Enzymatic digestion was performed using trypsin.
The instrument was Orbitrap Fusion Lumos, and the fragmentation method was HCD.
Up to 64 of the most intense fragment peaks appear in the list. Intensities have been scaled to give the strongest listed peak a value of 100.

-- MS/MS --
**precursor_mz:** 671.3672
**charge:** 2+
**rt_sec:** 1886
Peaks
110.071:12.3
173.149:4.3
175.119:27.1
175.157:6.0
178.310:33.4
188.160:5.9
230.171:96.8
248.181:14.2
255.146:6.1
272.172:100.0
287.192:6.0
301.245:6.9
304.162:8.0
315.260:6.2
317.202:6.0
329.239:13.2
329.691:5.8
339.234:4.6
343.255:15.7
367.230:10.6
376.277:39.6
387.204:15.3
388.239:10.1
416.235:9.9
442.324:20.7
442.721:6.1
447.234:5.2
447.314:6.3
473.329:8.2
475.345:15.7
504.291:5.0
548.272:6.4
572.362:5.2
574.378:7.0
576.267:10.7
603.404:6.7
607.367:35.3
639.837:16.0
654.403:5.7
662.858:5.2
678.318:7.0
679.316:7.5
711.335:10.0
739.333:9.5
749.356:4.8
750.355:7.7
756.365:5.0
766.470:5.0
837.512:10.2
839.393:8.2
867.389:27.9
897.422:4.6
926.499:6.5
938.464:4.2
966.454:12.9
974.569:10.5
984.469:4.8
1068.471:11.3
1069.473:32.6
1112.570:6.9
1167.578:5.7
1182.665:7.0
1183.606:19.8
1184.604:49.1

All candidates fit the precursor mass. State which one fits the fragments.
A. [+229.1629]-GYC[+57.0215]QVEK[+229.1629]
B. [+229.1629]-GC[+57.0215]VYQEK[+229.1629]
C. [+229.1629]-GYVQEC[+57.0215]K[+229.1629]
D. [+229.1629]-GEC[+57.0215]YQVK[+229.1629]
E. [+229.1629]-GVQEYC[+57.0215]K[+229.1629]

Final answer: D, [+229.1629]-GEC[+57.0215]YQVK[+229.1629]. Match counts for b and y ions: 3 for A, 3 for B, 3 for C, 11 for D and 3 for E.

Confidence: 0.99
Peak assignments:
230.171	intact tag
376.277	y(1)
867.389	b(5)
475.345	y(2)
966.454	b(6)
576.267	b(3)
388.239	a(2)
711.335	a(4)
416.235	b(2)
739.333	b(4)
839.393	a(5)
603.404	y(3)
926.499	y(5)
548.272	a(3)
287.192	b(1)
662.858	parent-NH3++
766.470	y(4)
938.464	a(6)